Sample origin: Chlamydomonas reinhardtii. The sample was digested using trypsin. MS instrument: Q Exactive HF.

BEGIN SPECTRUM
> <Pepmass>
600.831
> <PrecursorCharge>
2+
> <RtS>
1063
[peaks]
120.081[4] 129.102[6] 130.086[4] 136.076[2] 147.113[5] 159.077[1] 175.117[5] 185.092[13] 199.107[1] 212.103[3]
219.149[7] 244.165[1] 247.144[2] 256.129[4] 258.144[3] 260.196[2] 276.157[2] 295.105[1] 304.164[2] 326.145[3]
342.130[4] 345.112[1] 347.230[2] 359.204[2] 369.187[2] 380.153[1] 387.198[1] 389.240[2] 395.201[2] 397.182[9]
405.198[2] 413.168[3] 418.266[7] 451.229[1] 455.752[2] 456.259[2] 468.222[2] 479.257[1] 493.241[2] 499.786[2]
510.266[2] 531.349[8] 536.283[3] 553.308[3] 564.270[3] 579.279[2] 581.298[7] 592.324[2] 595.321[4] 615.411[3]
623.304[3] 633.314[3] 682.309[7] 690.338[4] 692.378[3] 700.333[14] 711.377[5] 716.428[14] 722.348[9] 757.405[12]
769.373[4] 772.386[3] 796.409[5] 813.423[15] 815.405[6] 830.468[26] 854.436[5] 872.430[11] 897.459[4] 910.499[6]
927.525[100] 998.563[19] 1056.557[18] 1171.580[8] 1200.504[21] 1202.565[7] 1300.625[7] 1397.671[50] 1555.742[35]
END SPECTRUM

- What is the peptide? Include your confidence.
  TTAPNNAIASLK (confidence 0.99)

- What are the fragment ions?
  m/z 147.113: y1 +K
m/z 260.196: y2 +L
m/z 347.230: y3 +S
m/z 418.266: y4 +A
m/z 531.349: y5 +I
m/z 716.428: y7 +NA
m/z 830.468: y8 +N
m/z 927.525: y9 +P
m/z 998.563: y10 +A
m/z 499.786: y10++
m/z 854.436: b9
m/z 129.102: y1-H2O
m/z 130.086: y1-NH3
m/z 910.499: y9-NH3
m/z 455.752: y9-NH3++
m/z 185.092: b2-H2O
m/z 256.129: b3-H2O
m/z 592.324: parent-NH3++
m/z 326.145: internal PNN
m/z 397.182: internal APNN
m/z 510.266: internal PNNAI
Probably mixed in: FVGTPEDAAAAAEGRPSR, 3+, precursor 601.30. Ions: y1 175.117, b2 247.144, b3 304.164, y3 359.204, y11 1056.557, y12 1171.580, y13 1300.625, y14 1397.671, y16 1555.742